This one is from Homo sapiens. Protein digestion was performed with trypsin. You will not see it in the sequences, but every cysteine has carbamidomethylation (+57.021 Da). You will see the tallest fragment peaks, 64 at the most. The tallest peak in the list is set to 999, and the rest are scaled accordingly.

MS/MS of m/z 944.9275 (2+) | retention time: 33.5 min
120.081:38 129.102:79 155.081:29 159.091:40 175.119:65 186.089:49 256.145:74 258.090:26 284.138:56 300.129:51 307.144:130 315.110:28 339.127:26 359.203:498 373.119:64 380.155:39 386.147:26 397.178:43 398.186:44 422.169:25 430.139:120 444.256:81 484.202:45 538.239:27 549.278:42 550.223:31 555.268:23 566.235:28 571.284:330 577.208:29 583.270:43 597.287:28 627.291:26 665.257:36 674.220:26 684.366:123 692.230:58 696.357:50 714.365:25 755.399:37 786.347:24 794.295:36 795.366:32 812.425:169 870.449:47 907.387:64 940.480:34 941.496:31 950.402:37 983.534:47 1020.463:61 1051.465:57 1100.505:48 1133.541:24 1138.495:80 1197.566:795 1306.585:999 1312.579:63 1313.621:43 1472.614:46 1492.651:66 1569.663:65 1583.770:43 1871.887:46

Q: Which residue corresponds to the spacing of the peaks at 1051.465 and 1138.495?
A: Observed difference: 87.030. Matching residue: serine (S). Residue mass: 87.032.

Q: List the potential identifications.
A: {"ANNPWPASTSCCVPTAR": "near certain"}

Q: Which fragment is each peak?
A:
- 175.119: y1
- 444.256: y4
- 950.402: y8
- 1051.465: y9
- 1138.495: y10
- 1306.585: y12
- 1492.651: y13
- 795.366: y14^2+
- 186.089: b2
- 300.129: b3
- 397.178: b4
- 583.270: b5
- 786.347: y14-H2O^2+
- 380.155: b4-NH3
- 566.235: b5-NH3
- 555.268: a5
- 159.091: imm. W
Probable co-eluting peptide: FDGPCDPCQGALPDPSR [z=2] - y3 359.203, y5 571.284, b5 577.208, y6 684.366, b6 692.230, y7 755.399, y8 812.425, y9 940.480, y11 1197.566, y13 1472.614